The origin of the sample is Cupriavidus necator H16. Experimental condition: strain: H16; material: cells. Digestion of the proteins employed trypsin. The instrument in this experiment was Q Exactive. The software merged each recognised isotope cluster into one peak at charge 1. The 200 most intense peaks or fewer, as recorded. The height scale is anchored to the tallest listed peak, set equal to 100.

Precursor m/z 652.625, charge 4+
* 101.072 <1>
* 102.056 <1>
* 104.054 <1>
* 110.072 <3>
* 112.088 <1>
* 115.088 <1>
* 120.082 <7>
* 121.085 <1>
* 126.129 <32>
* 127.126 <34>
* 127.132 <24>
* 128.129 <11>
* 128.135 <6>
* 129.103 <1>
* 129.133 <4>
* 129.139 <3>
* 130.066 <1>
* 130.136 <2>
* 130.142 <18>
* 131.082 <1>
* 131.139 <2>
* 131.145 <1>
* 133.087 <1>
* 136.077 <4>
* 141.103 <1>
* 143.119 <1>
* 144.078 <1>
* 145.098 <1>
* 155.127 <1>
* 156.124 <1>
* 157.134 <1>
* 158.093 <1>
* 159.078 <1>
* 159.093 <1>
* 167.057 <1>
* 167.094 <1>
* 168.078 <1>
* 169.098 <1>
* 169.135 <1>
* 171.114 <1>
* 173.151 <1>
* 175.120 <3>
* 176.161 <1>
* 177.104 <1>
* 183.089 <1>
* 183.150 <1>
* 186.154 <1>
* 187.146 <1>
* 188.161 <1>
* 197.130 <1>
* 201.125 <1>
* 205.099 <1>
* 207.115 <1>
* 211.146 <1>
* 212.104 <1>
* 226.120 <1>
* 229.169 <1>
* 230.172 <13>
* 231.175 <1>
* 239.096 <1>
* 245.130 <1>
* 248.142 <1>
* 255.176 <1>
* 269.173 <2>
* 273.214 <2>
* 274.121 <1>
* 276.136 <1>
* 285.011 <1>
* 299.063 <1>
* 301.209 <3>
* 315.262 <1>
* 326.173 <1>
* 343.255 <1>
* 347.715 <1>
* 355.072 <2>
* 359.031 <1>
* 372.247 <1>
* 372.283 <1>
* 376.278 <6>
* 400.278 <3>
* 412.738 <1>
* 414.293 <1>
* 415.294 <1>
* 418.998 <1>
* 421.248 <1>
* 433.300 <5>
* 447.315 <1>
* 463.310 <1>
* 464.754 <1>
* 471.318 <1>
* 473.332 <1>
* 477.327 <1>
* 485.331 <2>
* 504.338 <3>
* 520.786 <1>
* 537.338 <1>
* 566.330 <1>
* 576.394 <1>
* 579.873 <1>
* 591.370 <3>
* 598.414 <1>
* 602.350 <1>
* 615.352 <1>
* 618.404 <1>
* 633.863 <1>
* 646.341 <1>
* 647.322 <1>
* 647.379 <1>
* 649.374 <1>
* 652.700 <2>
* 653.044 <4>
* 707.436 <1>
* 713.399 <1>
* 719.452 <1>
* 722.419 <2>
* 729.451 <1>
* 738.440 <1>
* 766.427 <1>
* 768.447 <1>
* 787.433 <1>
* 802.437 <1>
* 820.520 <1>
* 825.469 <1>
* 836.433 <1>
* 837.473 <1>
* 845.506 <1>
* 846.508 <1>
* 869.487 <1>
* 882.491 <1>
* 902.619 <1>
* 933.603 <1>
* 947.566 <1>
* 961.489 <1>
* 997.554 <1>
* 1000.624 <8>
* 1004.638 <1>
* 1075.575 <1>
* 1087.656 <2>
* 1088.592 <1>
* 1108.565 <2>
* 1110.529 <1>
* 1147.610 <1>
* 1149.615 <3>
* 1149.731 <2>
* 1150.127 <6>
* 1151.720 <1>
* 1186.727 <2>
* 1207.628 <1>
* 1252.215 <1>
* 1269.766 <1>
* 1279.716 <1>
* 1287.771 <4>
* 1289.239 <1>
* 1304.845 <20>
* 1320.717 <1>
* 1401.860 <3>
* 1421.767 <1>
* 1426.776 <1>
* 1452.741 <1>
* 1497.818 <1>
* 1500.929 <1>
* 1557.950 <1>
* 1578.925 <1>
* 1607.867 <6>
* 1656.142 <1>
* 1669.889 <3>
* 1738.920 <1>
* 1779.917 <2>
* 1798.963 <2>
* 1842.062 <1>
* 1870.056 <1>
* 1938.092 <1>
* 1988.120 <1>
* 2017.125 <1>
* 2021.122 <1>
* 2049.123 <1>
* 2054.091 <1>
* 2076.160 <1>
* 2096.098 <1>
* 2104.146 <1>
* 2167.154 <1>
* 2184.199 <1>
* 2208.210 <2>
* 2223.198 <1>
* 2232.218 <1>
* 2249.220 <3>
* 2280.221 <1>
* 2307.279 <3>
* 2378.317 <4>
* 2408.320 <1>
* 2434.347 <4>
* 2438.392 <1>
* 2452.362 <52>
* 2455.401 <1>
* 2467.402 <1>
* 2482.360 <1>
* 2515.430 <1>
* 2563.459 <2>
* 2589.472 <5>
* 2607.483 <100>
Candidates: unknown